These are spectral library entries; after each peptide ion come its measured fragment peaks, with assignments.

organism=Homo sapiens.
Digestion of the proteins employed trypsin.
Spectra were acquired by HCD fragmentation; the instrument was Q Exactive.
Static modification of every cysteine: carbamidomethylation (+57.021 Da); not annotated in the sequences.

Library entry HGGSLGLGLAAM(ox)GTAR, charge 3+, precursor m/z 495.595
110.072 28 imm. H
120.081 51
129.103 33
136.076 60
143.118 24
147.112 26
158.093 10 y1-NH3
173.129 14 SL-CO internal
175.119 47 y1
187.144 46
195.087 8 b2
195.186 23
201.123 10 SL internal
209.164 9
223.181 24
237.160 26
251.176 8
326.181 10
340.179 12 b8++
341.217 9 LGLG internal
404.226 54 y4
423.231 11 b10-H2O++
487.262 24 y5-CH4SO
491.235 22 b6-H2O
509.247 66 b6
514.265 12
551.261 29 y5
558.302 52 y6-CH4SO
594.328 8
622.298 56 y6
629.336 70 y7-CH4SO
651.357 12 a8
661.340 25 b8-H2O
672.333 9
679.351 100 b8
693.335 40 y7
724.366 52
792.432 21 b9
799.435 11
863.455 10
Confidence in the match: 99%

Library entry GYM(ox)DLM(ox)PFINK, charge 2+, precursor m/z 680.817
101.071 9
120.081 9 imm. F
129.103 36 y1-H2O
130.086 13 y1-NH3
136.076 81 imm. Y
147.113 25 y1
175.119 10
193.097 90 a2
217.134 13 PF-CO internal
221.092 34 b2
226.119 17
228.134 11 IN internal
230.080 10
235.144 11
244.129 15 y2-NH3
245.128 30 PF internal
261.156 80 y2
263.070 33 M(ox)D internal
304.129 9 b3-CH4SO
343.161 10
358.213 12 PFI internal
368.126 16 b3
374.240 27 y3
376.153 22 M(ox)DL internal
472.257 12 PFIN internal
483.155 13 b4
521.309 8 y4
523.188 13 M(ox)DLM(ox) internal
527.330 9
601.341 9 y5-NH3
618.361 100 y5
701.397 20 y6-CH4SO
765.396 22 y6
814.484 8 y7-CH4SO
860.507 9
861.505 16
878.482 9 y7
929.509 24 y8-CH4SO
989.560 9
993.503 18 y8
Confidence in the match: 99%